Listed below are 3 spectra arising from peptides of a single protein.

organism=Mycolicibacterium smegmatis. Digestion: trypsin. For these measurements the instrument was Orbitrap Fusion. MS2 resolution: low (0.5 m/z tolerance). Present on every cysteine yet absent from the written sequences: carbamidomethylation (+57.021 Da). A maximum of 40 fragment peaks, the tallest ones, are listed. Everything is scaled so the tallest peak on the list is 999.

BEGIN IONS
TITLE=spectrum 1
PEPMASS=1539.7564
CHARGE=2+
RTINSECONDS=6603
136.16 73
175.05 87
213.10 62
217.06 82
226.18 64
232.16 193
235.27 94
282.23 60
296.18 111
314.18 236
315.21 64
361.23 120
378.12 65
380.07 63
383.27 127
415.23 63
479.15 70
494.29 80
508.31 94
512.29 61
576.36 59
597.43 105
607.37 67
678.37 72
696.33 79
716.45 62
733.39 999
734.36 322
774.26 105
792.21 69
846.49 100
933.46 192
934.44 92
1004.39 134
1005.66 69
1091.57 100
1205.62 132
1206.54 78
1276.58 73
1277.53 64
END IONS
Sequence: VYDTPDTPTIATLVEWANSASLPQFEGR, probability 0.99
Marked peaks:
136.16	imm. Y
175.05	y1
232.16	y2
235.27	a2
361.23	y3
378.12	b3
479.15	b4
508.31	y4
576.36	b5
716.45	y6-NH3
733.39	y6
734.36	y6 isotope
774.26	b7-H2O
846.49	y7
933.46	y8
934.44	y8 isotope
1004.39	y9
1091.57	y10
1205.62	y11
1206.54	y11 isotope
1276.58	y12
1277.53	y12 isotope

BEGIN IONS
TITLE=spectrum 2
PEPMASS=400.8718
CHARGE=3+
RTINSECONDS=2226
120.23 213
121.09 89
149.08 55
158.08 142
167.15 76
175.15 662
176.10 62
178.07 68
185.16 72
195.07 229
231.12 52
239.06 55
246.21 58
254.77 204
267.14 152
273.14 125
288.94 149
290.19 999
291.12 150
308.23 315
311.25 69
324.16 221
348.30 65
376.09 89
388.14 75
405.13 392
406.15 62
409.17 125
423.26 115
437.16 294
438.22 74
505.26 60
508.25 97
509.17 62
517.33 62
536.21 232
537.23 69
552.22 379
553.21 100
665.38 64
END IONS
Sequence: LGHEVLFDDR, probability 0.99
Marked peaks:
158.08	y1-NH3
175.15	y1
273.14	y2-NH3
290.19	y2
308.23	b3
324.16	y5-H2O++
388.14	y3-NH3
405.13	y3
406.15	y3 isotope
409.17	a4
437.16	b4
536.21	b5
537.23	b5 isotope
552.22	y4
553.21	y4 isotope
665.38	y5

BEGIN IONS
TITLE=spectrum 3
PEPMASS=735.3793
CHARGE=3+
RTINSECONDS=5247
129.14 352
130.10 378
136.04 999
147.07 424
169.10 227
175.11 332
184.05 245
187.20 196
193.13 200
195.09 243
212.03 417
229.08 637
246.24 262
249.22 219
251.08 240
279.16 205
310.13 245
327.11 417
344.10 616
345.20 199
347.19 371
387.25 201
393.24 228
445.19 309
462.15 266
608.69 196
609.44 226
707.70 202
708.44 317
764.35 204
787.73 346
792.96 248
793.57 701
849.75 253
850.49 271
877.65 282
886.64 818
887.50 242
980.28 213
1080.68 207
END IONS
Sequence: NNDYLLGPTHEELFTLTVK, probability 0.99
Marked peaks:
129.14	y1-H2O
130.10	y1-NH3
136.04	imm. Y
147.07	y1
212.03	b2-NH3
229.08	b2
246.24	y2
327.11	b3-NH3
344.10	b3
347.19	y3
608.69	y10++
707.70	y12++
708.44	y6
792.96	y14++
849.75	y15++
980.28	b17++ or y17-NH3++

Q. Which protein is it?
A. Proline--tRNA ligase (proS, A0QVM0).

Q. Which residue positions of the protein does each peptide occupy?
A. NNDYLLGPTHEELFTLTVK (103-121), VYDTPDTPTIATLVEWANSASLPQFEGR (256-283), LGHEVLFDDR (517-526).

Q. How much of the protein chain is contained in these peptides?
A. They cover 10% of the protein, 57 of its 585 residues.